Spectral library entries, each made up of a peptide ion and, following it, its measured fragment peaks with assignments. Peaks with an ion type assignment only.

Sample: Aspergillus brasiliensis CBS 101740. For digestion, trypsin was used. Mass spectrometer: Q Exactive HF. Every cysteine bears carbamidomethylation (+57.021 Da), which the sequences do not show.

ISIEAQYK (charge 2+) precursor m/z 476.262
84.0447 4 immonium E-18
84.0810 5 immonium K-17
86.0969 100 immonium L/I
101.0713 3 immonium Q
102.0556 3 immonium E
129.1022 11 y1-18
130.0862 11 y1-17
136.0751 2 immonium Y
147.1128 7 y1
173.0917 5 internal EA-28
173.1283 26 a2
183.0753 2 internal EA-18
183.1124 2 b2-18
200.1019 2 internal AQ
201.0857 2 internal EA
201.1227 13 b2
215.1382 3 internal IE-28
243.1325 3 internal IE
296.1957 2 b3-18
310.1764 11 y2
311.1342 4 internal EAQ-18
329.1445 4 internal EAQ
330.1673 3 internal SIE
401.2036 2 internal SIEA
420.2226 3 y3-18
421.2067 3 y3-17
438.2340 3 y3
509.2710 11 y4
620.3126 2 y5-18
638.3159 13 y5
751.3950 9 y6
838.4339 13 y7
Est. probability: 0.99